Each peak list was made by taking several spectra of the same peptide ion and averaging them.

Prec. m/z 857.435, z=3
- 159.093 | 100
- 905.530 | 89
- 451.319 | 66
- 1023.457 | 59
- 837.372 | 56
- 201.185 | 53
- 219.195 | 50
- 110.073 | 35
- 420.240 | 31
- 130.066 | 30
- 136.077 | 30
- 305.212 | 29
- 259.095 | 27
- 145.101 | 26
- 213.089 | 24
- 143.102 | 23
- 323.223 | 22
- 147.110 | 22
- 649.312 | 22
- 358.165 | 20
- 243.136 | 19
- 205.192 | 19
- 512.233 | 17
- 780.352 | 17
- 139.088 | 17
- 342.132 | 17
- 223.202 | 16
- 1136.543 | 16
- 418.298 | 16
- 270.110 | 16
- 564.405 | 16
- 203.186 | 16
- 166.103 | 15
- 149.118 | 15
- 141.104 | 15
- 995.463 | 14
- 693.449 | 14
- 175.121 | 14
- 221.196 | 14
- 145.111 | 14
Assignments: 159.093 [W immonium] | 213.089 [int PD] | 243.136 [int LE] | 305.212 [tag ion] | 342.132 [int PDE] | 358.165 [int LED] | 420.240 [b1] | 451.319 [y1] | 564.405 [y2] | 649.312 [b4] | 693.449 [y3] | 780.352 [b5] | 837.372 [b6] | 905.530 [y5] | 995.463 [a7] | 1023.457 [b7] | 1136.543 [b8]
Proposed peptide: [iTRAQ8plex]-N[Deamidated]GGDMGWLEDATIPDELK[iTRAQ8plex]
Confidence: 0.99
Molecular formula: C98[13C]14H176N26[15N]2O38S; Calculated mass: 2569.2831 Da; Intensity explained: 54%; Bond coverage: 10 of 17; From protein: Periplasmic chaperone PpiD (ppiD, P0ADY1); Location: 311-328; Residues the ladder does not order: G2-D4, E9-I13, P14-D15

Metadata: Material from Escherichia coli was analysed. Fragmentation was done with HCD.